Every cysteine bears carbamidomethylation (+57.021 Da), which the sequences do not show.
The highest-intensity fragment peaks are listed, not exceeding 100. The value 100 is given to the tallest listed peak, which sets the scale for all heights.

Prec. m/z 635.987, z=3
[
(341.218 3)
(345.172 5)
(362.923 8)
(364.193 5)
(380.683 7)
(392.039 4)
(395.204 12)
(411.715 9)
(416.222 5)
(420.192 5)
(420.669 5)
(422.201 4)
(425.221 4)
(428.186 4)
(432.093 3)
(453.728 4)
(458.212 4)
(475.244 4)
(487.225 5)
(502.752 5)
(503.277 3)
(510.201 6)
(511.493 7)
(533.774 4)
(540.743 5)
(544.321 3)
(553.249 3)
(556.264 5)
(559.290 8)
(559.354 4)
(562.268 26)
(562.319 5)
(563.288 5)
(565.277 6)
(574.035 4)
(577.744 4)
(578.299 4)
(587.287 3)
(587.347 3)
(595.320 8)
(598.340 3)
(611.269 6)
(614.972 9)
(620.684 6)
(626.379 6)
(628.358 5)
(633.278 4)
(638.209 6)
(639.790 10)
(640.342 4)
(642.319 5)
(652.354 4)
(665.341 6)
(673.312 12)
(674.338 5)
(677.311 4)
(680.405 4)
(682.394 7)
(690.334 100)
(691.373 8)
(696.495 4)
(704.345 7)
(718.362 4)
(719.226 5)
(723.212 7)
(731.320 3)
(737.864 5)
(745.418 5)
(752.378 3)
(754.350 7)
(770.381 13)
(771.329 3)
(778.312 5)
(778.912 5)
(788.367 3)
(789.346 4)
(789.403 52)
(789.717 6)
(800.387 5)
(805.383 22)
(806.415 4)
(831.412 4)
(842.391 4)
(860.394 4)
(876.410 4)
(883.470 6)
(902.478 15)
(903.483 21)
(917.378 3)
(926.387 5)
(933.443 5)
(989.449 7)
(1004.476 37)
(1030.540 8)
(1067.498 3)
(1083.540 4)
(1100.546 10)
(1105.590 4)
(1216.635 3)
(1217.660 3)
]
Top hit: AYDKVNNAQIVQSNWR - 99%
Intensity explained: 45%
Protein's organism: Schizosaccharomyces pombe
Measured neutral mass: 1904.939 Da
Residues the ladder does not order: A1-D3, K4-V5, N14-R16
Interpreted peaks: y5 = 690.334, y6 = 789.403, b9 = 1004.476, y4 = 562.268, b7 = 805.383, y7 = 902.478, y5-NH3 = 673.312, y6²⁺ = 395.204, b10-NH3 = 1100.546, b10²⁺ = 559.290, y8 = 1030.540, y11²⁺ = 665.341, y13²⁺ = 778.912, b9²⁺ = 502.752, y3-NH3 = 458.212, internal NNAQ = 428.186, y3 = 475.244, b8 = 876.410, internal QIV = 341.218, b11 = 1216.635, b7-NH3 = 788.367

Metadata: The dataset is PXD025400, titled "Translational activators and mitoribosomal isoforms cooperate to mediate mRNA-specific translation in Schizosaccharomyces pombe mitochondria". Species of origin: Schizosaccharomyces pombe 927. Conditions of this sample: material: mitochondria; extract: anti-cMyc immunoprecipitate. Protease for the digest: trypsin. Recorded on timsTOF Pro.